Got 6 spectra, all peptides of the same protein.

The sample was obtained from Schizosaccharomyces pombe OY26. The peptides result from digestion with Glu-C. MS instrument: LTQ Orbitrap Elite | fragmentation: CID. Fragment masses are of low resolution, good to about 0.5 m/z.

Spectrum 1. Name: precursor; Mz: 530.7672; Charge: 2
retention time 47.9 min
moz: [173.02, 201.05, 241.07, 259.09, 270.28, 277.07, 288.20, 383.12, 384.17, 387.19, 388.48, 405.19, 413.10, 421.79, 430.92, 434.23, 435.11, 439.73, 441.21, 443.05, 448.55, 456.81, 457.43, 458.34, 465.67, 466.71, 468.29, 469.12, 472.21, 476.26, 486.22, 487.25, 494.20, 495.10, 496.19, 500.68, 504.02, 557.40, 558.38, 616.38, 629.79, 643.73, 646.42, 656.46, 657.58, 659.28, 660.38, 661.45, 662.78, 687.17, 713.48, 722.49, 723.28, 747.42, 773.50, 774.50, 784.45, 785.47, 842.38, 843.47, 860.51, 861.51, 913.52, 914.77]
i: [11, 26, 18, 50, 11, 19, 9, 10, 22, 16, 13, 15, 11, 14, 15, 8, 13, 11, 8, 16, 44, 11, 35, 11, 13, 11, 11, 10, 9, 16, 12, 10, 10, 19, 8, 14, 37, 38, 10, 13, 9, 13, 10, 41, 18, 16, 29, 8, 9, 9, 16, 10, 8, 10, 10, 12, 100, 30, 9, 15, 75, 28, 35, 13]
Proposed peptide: AESLRVQEE
P(correct): 99%
Fragment ions:
a2 173.02
b2 201.05
y2-H2O 259.09
y2 277.07
b3 288.20
y3-H2O or y6(2+) 387.19
y3 405.19
y7(2+) 430.92
b8(2+) 457.43
b5 557.40
b5 iso1 558.38
b6 656.46
b6 iso1 657.58
y5 660.38
y5 iso1 661.45
y6 773.50
b7 784.45
b7 iso1 785.47
y7-NH3 843.47
y7 860.51
y7 iso1 861.51
b8 913.52

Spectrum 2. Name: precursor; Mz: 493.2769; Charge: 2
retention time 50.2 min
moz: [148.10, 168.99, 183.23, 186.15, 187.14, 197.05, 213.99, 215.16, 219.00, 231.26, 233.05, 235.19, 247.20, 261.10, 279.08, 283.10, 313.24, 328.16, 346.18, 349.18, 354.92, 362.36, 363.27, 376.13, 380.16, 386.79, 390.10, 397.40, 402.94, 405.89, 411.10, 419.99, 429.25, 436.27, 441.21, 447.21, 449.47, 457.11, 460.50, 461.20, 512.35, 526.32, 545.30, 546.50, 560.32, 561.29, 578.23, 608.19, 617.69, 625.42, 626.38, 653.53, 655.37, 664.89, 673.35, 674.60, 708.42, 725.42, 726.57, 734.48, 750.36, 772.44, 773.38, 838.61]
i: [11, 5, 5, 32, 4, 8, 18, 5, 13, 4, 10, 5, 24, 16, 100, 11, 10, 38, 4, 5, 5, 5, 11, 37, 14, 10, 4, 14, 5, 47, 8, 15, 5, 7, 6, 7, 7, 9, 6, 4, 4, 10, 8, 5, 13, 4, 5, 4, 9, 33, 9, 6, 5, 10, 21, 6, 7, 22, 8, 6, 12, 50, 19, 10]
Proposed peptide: NVVKHFIE
P(correct): 99%
Fragment ions:
y1 148.10
a2 186.15
b2-NH3 197.05
b2 213.99
y2 261.10
b3 313.24
y5-H2O(2+) 328.16
b6(2+) 363.27
y6(2+) 386.79
b7(2+) 419.99
y7(2+) 436.27
b4 441.21
y4 545.30
b5-H2O 560.32
b5 578.23
y5-H2O 655.37
y5 673.35
b6-NH3 708.42
b6 725.42
b6 iso1 726.57
y6 772.44
y6 iso1 773.38
b7 838.61

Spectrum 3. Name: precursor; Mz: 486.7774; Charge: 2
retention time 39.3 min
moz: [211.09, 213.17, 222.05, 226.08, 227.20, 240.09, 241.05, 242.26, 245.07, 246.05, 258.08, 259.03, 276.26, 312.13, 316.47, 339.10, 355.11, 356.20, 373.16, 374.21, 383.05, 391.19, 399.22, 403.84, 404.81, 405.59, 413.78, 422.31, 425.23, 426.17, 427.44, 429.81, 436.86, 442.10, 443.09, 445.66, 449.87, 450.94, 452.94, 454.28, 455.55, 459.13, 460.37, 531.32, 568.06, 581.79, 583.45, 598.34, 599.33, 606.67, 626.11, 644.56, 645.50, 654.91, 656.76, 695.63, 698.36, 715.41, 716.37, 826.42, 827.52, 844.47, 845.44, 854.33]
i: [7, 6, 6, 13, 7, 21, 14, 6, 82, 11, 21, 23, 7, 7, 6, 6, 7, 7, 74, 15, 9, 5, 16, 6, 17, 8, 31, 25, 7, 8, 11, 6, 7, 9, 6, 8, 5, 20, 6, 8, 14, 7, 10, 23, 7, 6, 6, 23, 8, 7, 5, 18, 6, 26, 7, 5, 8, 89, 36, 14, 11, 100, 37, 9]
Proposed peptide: KEAIRINE
P(correct): 99%
Fragment ions:
b2-H2O 240.09
y2-NH3 245.07
b2 258.08
b3-NH3 312.13
b4-NH3 425.23
y4 531.32
b5 598.34
b5 iso1 599.33
y6-NH3 698.36
y6 715.41
y6 iso1 716.37
y7-H2O 826.42
y7 844.47
y7 iso1 845.44

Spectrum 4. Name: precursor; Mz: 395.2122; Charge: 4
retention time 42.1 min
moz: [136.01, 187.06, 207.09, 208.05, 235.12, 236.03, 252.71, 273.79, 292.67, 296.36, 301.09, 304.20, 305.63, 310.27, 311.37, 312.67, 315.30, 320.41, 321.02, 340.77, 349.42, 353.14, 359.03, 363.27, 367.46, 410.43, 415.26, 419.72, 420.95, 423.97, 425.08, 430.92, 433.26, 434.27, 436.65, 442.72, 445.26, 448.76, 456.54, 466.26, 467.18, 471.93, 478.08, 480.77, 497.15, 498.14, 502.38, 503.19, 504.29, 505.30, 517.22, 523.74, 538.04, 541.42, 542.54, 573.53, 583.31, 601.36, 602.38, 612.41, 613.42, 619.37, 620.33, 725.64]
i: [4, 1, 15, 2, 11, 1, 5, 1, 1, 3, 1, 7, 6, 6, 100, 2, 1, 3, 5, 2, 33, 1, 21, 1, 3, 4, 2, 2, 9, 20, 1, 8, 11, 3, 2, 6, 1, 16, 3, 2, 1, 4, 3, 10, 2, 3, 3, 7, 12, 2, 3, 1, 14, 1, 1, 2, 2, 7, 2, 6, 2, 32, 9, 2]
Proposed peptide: AYAKAKNVIDAERE
P(correct): 99%
Fragment ions:
a2 207.09
b2 235.12
y4(2+) 252.71
y2 304.20
y5(2+) 310.27
b8(2+) 423.97
y3 433.26
y12(3+) 448.76
b9(2+) 480.77
y4 504.29
b10(2+) 538.04
y5-H2O 601.36
y5-H2O iso1 602.38
y5 619.37
y5 iso1 620.33

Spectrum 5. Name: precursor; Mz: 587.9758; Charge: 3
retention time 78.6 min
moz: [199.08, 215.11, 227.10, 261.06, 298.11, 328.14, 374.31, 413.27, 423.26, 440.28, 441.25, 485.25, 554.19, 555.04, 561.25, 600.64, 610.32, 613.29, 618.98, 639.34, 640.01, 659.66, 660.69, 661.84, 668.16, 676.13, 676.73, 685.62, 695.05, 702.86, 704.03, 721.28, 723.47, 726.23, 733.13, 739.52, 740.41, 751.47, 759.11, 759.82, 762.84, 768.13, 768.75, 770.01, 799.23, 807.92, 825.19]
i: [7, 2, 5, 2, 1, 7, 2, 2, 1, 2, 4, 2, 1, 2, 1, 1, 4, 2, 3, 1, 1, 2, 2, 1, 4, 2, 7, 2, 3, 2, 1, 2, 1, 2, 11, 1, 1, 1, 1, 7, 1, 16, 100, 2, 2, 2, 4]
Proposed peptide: LIALDQHSSALQSLHE
P(correct): 99%
Fragment ions:
a2 199.08
b2 227.10
y10(2+) 555.04
y11(2+) 618.98
y6 726.23
y13(2+) 733.13
y14(2+) 768.75
b15(2+) 807.92
y15(2+) 825.19

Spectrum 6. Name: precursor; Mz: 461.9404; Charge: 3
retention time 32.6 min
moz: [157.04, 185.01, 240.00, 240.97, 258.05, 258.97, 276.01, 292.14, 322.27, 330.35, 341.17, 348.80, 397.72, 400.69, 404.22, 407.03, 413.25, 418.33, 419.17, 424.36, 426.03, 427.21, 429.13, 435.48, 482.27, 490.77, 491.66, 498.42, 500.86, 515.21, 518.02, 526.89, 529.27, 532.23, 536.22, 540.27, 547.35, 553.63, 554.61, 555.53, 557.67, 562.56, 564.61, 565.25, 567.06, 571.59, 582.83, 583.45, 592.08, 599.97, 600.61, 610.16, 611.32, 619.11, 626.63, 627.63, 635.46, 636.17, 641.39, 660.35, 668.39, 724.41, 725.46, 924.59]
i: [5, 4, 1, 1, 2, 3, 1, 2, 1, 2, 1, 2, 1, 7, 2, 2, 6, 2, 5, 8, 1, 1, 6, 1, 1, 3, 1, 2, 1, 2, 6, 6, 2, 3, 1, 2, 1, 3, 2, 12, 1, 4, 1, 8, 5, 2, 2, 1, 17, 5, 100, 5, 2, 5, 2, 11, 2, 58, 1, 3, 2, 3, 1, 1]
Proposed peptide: LAAQRALKQKQE
P(correct): 99%
Fragment ions:
a2 157.04
b2 185.01
y2-H2O 258.05
y3 404.22
b9(2+) 490.77
y4 532.23
y10-NH3(2+) 592.08
y10(2+) 600.61
b11(2+) 619.11
y11-NH3(2+) 627.63
y11(2+) 636.17
y5 660.35
b7 724.41
b7 iso1 725.46

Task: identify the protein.
Eukaryotic translation initiation factor 3 subunit A (tif32, O74760).

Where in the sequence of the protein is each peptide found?
LIALDQHSSALQSLHE (18-33), NVVKHFIE (89-96), LAAQRALKQKQE (585-596), AESLRVQEE (599-607), KEAIRINE (620-627), AYAKAKNVIDAERE (762-775).

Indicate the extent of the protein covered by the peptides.
67 of the 932 residues, or 7%.